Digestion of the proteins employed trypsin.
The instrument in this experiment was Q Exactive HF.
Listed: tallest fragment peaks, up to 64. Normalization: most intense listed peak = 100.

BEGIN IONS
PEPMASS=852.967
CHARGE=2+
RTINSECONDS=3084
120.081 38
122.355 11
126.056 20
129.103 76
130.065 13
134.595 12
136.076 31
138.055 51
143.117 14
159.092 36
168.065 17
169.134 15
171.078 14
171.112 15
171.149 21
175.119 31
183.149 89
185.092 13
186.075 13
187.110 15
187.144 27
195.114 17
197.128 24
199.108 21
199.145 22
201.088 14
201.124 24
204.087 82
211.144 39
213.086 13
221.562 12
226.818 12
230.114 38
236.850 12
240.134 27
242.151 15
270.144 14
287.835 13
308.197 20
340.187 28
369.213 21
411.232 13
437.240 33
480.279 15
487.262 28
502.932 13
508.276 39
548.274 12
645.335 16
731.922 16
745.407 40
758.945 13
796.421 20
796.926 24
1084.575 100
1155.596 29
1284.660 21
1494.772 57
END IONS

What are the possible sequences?
1. LPPIEAPTQLSAPSQR: 99%

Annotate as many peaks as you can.
y10 1084.575, a2 183.149, y14 1494.772, int. PPIEA 508.276, b2 211.144, int. PPIE 437.240, y1 175.119, y11 1155.596, int. PIE 340.187, y4 487.262, y15(2+) isotope 796.926, int. LSAP 369.213, y12 1284.660, y15(2+) 796.421, b3 308.197, y6 645.335, int. APT 270.144

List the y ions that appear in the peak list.
y1, y4, y6, y10, y11, y12, y14 and y15.

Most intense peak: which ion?
For m/z 1084.575, the assignment is y10: the last 10 residues (PTQLSAPSQR), charge 1+.

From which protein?
Cell pattern formation-associated protein stuA (Aud_005748, A0A8H3NYG2, Aspergillus udagawae), residues 183 to 198; the same sequence is also encoded elsewhere (other genes: 4).

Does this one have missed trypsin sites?
Zero missed sites.